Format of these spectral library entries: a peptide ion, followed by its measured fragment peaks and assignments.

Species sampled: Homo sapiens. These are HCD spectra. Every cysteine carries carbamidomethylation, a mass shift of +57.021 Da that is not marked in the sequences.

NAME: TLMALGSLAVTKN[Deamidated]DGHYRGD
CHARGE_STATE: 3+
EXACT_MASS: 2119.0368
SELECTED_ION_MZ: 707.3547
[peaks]
1262.581:123 = y11
1163.507:166 = y10
1153.531:88
1087.567:67
1062.460:77 = y9
1010.494:54
1006.459:85
1004.496:87
991.475:99
953.459:526 = y18^2
944.446:60 = y18-H2O^2
934.356:143 = y8
902.426:62
893.375:231
887.940:353 = y17^2
879.430:64 = y17-NH3^2
876.448:175
852.422:276 = y16^2
849.416:73
843.893:69
843.417:85 = y16-H2O^2
820.347:72
819.326:159
795.879:374 = y15^2
767.868:60
767.377:66 = y14^2
704.310:269 = y6
667.824:80
667.305:88 = y12^2
656.363:123
636.308:66
606.295:61
576.777:65
417.214:113 = b4
387.166:110
381.250:168
346.178:158 = b3
268.165:58
258.107:76
240.098:83
215.139:651 = b2
203.085:91 = internal-MA
201.123:161 = internal-SL
200.140:58
187.144:999 = a2
185.128:121 = internal-AL
175.119:59
175.090:59 = internal-MA-CO
173.128:183 = internal-SL-CO
171.113:62 = internal-LG
165.076:59
159.092:115
157.134:79 = internal-AL-CO
147.113:56
143.118:116 = internal-LG-CO
137.116:110
136.076:286 = imm. Y
129.102:174
129.066:52
120.081:320
110.071:111 = imm. H
104.053:104 = imm. M
102.055:60
101.072:79
END
How sure: 99%

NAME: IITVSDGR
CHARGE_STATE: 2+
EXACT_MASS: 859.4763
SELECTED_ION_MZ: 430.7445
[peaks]
797.382:10
747.399:97 = y7
729.386:24 = y7-H2O
696.331:21
644.300:37
634.315:999 = y6
617.287:19 = y6-NH3
616.304:28 = y6-H2O
590.290:39
575.354:14
567.289:17
533.268:132 = y5
474.305:21
438.243:12
434.199:137 = y4
421.740:21 = precursor-H2O^2
417.172:35 = y4-NH3
375.235:56
365.197:33 = y7-H2O^2
361.026:43
360.029:94
359.028:37
347.167:20 = y3
330.140:10 = y3-NH3
328.223:21 = b3
310.212:27 = b3-H2O
232.140:299 = y2
227.175:116 = b2
215.139:17 = internal-IT
215.114:20 = y2-NH3
210.950:13
208.953:29
201.123:31 = internal-TV
199.180:449 = a2
175.119:38 = y1
173.128:57 = internal-TV-CO
167.055:15
158.092:28 = y1-NH3
END
How sure: 99%

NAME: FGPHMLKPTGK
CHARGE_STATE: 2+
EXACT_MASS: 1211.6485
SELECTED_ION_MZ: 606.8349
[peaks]
912.517:115
911.525:196 = y8
832.468:109
811.430:181 = b7
774.460:549 = y7
683.336:370 = b6
643.419:388 = y6
597.829:583 = precursor-H2O^2
570.250:366 = b5
543.292:405
542.789:156
542.255:152 = a5
533.298:784 = y10^2
530.333:190 = y5
524.291:149 = y10-H2O^2
509.860:99
505.776:100
504.788:990 = y9^2
495.785:159 = y9-H2O^2
494.251:196
456.264:450 = y8^2
439.211:157 = b4
418.162:84
411.218:113 = a4
402.237:999 = y4
384.225:111 = y4-H2O
376.403:86
333.087:80
305.183:123 = y3
299.061:127
239.096:380
235.119:177 = internal-PH
225.044:160
204.135:161 = y2
203.039:64
167.055:58
157.187:56
147.113:79 = y1
143.368:54
136.077:52
134.518:56
130.087:61 = y1-NH3
129.103:100 = y1-H2O
120.081:57 = imm. F
110.072:61 = imm. H
END
How sure: 99%

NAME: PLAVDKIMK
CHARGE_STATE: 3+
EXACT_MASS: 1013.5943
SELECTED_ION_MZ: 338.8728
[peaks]
804.466:266 = y7
733.427:330 = y6
728.362:82
658.359:80
640.406:46
634.359:449 = y5
624.370:75 = b6
616.351:74 = y5-H2O
587.325:52
527.320:235
519.334:153 = y4
509.308:103
499.325:43
496.276:156 = b5
488.254:51 = internal-DKIM
484.291:52
459.278:147 = y8^2
456.282:101 = internal-VDKI
438.268:67
432.739:77
423.728:57
414.234:90 = internal-AVDK
409.182:54
402.736:255 = y7^2
399.219:66
397.210:44
391.237:342 = y3
381.248:121 = b4
371.206:561
367.218:148 = y6^2
357.214:105 = internal-DKI
353.254:115 = a4
353.185:75
343.196:76 = internal-VDK
298.051:47
286.139:59 = internal-AVD
282.181:466 = b3
278.153:568 = y2
260.197:44
260.171:63 = y4^2
260.142:80 = y2-H2O
251.657:105 = y4-NH3^2
244.129:232 = internal-DK
226.118:230
217.137:110
215.122:46
211.144:450 = b2
197.165:44
185.128:516 = internal-LA
183.149:995 = a2
177.131:71
175.120:66
171.113:136 = internal-AV
169.133:92
159.091:78
157.133:376 = internal-LA-CO
147.113:632 = y1
143.118:518 = internal-AV-CO
137.117:167
136.076:67
130.086:398 = y1-NH3
129.102:999 = y1-H2O
120.081:635
104.053:101 = imm. M
END
How sure: 99%